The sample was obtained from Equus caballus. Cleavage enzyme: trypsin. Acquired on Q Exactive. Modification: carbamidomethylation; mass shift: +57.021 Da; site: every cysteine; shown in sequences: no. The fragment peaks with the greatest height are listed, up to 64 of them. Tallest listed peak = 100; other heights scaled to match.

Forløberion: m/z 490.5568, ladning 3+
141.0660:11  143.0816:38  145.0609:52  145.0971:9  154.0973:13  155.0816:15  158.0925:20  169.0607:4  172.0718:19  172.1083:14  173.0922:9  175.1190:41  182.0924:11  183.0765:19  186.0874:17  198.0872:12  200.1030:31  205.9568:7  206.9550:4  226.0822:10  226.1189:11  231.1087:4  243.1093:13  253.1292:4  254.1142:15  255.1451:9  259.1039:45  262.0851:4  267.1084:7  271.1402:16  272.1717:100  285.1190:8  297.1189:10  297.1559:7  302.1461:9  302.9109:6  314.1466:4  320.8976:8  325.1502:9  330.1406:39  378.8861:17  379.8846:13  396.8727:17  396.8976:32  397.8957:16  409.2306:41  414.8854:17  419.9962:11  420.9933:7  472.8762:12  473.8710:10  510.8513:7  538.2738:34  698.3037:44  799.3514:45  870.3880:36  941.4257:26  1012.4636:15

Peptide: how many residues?
The peptide has 14 residues.

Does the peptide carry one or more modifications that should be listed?
No, there is none to report.

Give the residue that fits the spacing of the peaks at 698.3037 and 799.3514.
They sit 101.0477 apart, and that matches threonine (T) (residue mass 101.0477).

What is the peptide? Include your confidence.
SGNAQAAATCEHPR
Reliability: 0.99

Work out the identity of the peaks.
143.0816 (internal AA), 145.0609 (b2), 145.0971 (internal AT-CO), 155.0816 (internal AT-H2O), 158.0925 (y1-NH3), 172.0718 (internal GN), 172.1083 (internal AQ-CO), 173.0922 (internal AT), 175.1190 (y1), 186.0874 (internal NA), 200.1030 (internal AQ), 231.1087 (a3), 243.1093 (internal GNA), 255.1451 (y2-NH3), 259.1039 (b3), 262.0851 (internal TC), 267.1084 (internal EH), 271.1402 (internal AQA), 272.1717 (y2), 302.1461 (a4), 314.1466 (internal NAQ), 330.1406 (b4), 409.2306 (y3), 538.2738 (y4), 698.3037 (y5), 799.3514 (y6), 870.3880 (y7), 941.4257 (y8), 1012.4636 (y9)

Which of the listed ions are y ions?
y1, y2, y3, y4, y5, y6, y7, y8 and y9.

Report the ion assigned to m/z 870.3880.
At m/z 870.3880: y7, corresponding to the last 7 residues (ATCEHPR), charge 1+.